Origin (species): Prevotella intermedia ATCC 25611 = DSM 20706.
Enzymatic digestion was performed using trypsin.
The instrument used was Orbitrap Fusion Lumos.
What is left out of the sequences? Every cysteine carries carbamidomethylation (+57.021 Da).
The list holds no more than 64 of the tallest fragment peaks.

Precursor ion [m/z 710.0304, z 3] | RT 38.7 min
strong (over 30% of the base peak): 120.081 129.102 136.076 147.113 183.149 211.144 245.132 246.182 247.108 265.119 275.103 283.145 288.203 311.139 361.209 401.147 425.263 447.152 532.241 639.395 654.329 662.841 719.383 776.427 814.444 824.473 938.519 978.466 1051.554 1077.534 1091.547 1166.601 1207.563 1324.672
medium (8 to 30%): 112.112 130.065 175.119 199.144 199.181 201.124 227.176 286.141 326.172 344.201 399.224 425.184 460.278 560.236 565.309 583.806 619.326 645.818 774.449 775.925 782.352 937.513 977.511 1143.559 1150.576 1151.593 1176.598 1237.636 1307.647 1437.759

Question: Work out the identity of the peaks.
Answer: {"y1": 175.119, "y2": 288.203, "y3": 425.263, "y5": 639.395, "y7": 824.473, "y8": 938.519, "y10": 1166.601, "y10²⁺": 583.806, "y11": 1237.636, "y11²⁺": 619.326, "y12": 1324.672, "y12²⁺": 662.841, "y13": 1437.759, "y13²⁺": 719.383, "y14²⁺": 775.925, "y12-NH3": 1307.647, "y12-NH3²⁺": 654.329, "b2-H2O": 275.103, "b4-H2O": 447.152, "b5-H2O": 560.236, "a2": 265.119, "int. II-CO": 199.181, "int. IS": 201.124, "int. II": 227.176, "int. GDI": 286.141, "int. GDII": 399.224, "immonium Y": 136.076, "y14²⁺+i": 776.427}

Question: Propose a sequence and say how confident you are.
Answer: EYGDIIISANNNGQTLHLR 0.99

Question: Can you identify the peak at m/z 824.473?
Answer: m/z 824.473: y7, the last 7 residues (GQTLHLR), charge 1+.

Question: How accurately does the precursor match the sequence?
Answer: The m/z should be 710.0309 in theory, so the error is -0.7 ppm.

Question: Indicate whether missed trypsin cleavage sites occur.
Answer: Count: 0.

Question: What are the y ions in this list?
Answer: y1, y2, y3, y5, y7, y8, y10, y11, y12, y13 and y14.